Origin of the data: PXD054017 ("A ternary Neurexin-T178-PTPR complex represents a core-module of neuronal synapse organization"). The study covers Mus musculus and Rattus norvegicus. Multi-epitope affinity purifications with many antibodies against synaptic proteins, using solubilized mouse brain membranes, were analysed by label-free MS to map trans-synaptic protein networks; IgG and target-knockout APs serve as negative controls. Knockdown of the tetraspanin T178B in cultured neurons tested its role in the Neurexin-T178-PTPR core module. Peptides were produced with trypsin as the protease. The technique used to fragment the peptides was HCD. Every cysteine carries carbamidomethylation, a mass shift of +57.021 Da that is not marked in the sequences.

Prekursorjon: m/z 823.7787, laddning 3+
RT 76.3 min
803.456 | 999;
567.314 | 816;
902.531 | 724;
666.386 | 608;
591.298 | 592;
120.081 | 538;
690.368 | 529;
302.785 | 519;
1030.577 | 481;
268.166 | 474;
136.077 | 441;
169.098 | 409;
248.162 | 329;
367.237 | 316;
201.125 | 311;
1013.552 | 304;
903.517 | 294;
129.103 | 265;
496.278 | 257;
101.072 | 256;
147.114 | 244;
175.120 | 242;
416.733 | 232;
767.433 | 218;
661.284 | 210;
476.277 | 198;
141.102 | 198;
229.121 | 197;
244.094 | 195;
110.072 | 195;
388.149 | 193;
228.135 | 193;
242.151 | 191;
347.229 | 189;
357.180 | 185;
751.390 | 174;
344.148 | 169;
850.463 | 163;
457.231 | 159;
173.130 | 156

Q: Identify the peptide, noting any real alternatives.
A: PAVVEAVTTAGSQDIQVLVDEVTK
Probability correct: 99%

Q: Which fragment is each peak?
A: 101.072 immonium Q; 129.103 y1-H2O; 141.102 a2; 147.114 y1; 169.098 b2; 173.130 internal VT-CO; 201.125 internal VT; 228.135 internal QV; 229.121 internal VE; 242.151 internal IQ; 244.094 internal QD; 248.162 y2; 268.166 b3; 344.148 internal VDE; 347.229 y3; 357.180 internal QDI; 367.237 b4; 388.149 internal GSQD; 457.231 internal LVDE; 476.277 y4; 496.278 b5; 567.314 b6; 591.298 y5; 666.386 b7; 690.368 y6; 767.433 b8; 803.456 y7; 850.463 b9-H2O; 902.531 y8; 1013.552 y9-NH3; 1030.577 y9

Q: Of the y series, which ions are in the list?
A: y1, y2, y3, y4, y5, y6, y7, y8 and y9.

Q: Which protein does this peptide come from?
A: Methionine--tRNA ligase, cytoplasmic (Mars1, D3Z941, Rattus norvegicus), residues 830 to 853.

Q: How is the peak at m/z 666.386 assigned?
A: Assignment for m/z 666.386: b7, i.e. the first 7 residues (PAVVEAV), charge 1+.

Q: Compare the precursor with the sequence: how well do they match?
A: Error +5.4 ppm vs. calculated m/z 823.7743.